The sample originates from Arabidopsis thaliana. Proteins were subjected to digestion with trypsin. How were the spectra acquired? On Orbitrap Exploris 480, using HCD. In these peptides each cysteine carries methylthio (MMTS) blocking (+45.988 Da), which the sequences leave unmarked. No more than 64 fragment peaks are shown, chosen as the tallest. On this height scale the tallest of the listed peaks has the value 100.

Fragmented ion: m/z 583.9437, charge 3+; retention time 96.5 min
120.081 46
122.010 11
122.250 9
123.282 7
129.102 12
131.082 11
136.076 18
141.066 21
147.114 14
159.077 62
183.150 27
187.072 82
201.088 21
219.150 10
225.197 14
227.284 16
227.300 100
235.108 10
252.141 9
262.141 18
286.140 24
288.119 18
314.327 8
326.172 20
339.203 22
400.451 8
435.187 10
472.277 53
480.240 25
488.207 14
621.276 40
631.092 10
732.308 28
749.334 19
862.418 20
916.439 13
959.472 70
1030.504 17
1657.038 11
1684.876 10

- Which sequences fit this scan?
  1. GEVFSAEAPLQCPLDK, near certain

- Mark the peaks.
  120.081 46 imm F
122.010 11 unknown
122.250 9 unknown
123.282 7 unknown
129.102 12 y1-H2O+
131.082 11 unknown
136.076 18 unknown
141.066 21 unknown
147.114 14 y1+
159.077 62 a2+
183.150 27 unknown
187.072 82 b2+
201.088 21 int(AE)
219.150 10 unknown
225.197 14 unknown
227.284 16 unknown
227.300 100 unknown
235.108 10 int(FS)
252.141 9 unknown
262.141 18 y2+
286.140 24 b3+
288.119 18 int(SAE)
314.327 8 unknown
326.172 20 int(PLD)
339.203 22 int(PLQ)
400.451 8 unknown
435.187 10 int(FSAE)
472.277 53 y4+
480.240 25 y8++
488.207 14 unknown
621.276 40 y5+
631.092 10 unknown
732.308 28 y6-NH3+
749.334 19 y6+
862.418 20 y7+
916.439 13 unknown
959.472 70 y8+
1030.504 17 y9+
1657.038 11 unknown
1684.876 10 unknown

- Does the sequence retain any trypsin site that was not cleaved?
  None were missed.

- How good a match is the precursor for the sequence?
  The mass error is -1.2 ppm, as the calculated m/z is 583.9444.

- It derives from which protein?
  Enhancer of mRNA-decapping protein 4 (VCS, Q9LTT8), residues 329 to 344; it is shared, with other genes numbering 3.